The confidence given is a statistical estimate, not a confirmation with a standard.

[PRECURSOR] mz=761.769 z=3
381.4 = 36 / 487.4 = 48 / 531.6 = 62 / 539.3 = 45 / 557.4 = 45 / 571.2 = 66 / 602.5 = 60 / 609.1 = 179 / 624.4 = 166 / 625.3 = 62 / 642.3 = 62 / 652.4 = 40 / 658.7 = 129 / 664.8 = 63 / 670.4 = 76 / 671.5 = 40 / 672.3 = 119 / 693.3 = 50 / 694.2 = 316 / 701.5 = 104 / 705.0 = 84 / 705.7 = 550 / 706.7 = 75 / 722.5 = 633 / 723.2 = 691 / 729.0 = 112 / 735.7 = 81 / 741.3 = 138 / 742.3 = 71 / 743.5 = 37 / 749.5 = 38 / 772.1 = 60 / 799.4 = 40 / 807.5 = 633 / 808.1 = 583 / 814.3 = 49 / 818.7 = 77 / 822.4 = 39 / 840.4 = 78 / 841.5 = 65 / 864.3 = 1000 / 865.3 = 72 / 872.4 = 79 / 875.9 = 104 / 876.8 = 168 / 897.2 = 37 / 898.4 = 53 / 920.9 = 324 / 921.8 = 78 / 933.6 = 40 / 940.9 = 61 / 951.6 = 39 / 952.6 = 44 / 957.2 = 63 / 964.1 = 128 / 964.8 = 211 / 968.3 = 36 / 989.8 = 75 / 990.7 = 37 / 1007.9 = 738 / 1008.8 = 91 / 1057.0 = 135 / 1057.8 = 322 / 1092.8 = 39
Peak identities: 701.5 = y6; 951.6 = y8 +HL; 609.1 = y10²⁺ +HQ; 658.7 = y11²⁺ +V; 694.2 = y12²⁺ +A; 722.5 = y13²⁺ +G; 772.1 = y14²⁺ +V; 807.5 = y15²⁺ +A; 864.3 = y16²⁺ +L; 920.9 = y17²⁺ +L; 964.1 = y18²⁺ +S; 1007.9 = y19²⁺ +S; 672.3 = y19³⁺; 1057.0 = y20²⁺ +V; 1092.8 = y21²⁺ +A; 729.0 = y21³⁺; 557.4 = b6; 670.4 = b7 +L; 741.3 = b8 +A; 735.7 = b15²⁺; 876.8 = b18²⁺ +LVA; 539.3 = b6-H2O; 652.4 = b7-H2O; 671.5 = b7 isotope; 742.3 = b8 isotope
Match: VAVSSLLAVGAVHQHLVANLER
Probability correct: 0.99
PTMs: none | Formula: C101H171N31O29 | Monoisotopic mass: 2282.2859 Da | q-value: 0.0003

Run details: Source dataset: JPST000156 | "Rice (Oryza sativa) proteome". The specimen is from Oryza sativa. Sample conditions: material: undifferentiated cultured cells; extract: tryptic digest. The proteins underwent trypsin digestion. For these measurements the instrument was LTQ Orbitrap. Low-resolution MS/MS; allow 0.5 m/z on fragment masses.